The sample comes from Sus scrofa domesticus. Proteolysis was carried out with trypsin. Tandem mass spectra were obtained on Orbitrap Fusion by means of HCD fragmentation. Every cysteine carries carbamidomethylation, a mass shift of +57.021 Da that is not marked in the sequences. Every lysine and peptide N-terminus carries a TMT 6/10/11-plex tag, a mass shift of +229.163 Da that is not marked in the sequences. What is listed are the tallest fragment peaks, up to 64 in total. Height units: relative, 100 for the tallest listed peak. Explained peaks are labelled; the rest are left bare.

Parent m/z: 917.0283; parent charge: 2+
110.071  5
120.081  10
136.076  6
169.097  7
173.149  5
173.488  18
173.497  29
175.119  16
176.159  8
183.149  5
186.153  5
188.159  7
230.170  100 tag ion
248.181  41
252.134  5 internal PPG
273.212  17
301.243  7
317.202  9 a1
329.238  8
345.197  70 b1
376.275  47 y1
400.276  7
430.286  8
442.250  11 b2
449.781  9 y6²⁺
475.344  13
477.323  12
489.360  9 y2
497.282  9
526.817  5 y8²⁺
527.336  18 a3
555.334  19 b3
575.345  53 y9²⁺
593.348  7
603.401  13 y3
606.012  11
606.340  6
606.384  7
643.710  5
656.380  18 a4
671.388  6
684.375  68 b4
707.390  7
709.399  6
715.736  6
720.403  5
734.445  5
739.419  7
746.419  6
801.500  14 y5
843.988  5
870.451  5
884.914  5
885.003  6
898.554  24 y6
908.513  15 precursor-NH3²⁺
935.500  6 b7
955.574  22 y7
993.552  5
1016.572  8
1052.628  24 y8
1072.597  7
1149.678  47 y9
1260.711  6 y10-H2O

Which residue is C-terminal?
It is lysine (K).

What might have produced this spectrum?
1. DPIEPPGPPTNLK (confident)
Probably mixed in: SLYNYIQQDTK, charge 2, m/z 916.00; its peaks: b2 = 430.286, y2 = 477.323, b3 = 593.348, b4 = 707.390, y4 = 720.403, b5 = 870.451